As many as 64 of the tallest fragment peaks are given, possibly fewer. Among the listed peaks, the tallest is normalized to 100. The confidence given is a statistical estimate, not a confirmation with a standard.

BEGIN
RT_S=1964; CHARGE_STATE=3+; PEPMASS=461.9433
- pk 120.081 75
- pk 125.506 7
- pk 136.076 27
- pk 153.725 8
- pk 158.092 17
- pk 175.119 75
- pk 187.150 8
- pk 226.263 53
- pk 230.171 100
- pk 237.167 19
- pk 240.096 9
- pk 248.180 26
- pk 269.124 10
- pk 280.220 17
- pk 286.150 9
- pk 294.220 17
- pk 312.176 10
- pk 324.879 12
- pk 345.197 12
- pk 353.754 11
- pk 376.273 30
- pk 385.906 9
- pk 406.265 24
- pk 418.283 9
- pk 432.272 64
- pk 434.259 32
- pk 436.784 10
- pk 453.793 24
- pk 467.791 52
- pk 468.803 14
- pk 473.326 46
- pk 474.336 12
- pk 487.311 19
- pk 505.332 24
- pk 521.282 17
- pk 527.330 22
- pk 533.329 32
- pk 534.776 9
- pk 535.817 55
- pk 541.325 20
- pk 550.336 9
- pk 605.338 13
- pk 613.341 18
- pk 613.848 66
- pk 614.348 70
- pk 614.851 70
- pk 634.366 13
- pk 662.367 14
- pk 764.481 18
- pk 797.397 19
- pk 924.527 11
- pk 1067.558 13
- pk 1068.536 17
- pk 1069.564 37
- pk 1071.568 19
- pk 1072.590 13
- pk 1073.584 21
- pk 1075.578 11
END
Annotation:
175.12,y1
521.28,y4
797.40,y6
294.22,b1^2+
432.27,b3^2+
467.79,b4^2+
541.33,b5^2+
158.09,y1-17
286.15,y2-17
120.08,immonium F
230.17,tag ion
Peptide matches:
  (tmt)-K(tmt)FEAFQR [95%]
Modified residues: a TMT 6/10/11-plex tag on the N-terminus and a TMT 6/10/11-plex tag on K1; Monoisotopic mass: 1382.8076 Da; Precursor mass error: +0.3 ppm; Matched intensity: 31%; Cleavages seen: 5 of 6; Protein: Nesprin-1 (SYNE1, Q8NF91); Location: 8041-8047; Measured neutral mass: 1382.808 Da

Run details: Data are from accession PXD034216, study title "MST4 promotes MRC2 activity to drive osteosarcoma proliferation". Sample organism: Homo sapiens. Sample details: strain: SaOS-2; material: osteosarcoma cells; tmt mix: MST4 overexpression and empty vector control, three replicates each. Digestion protease: trypsin. The instrument was Orbitrap Fusion, and the fragmentation method was HCD.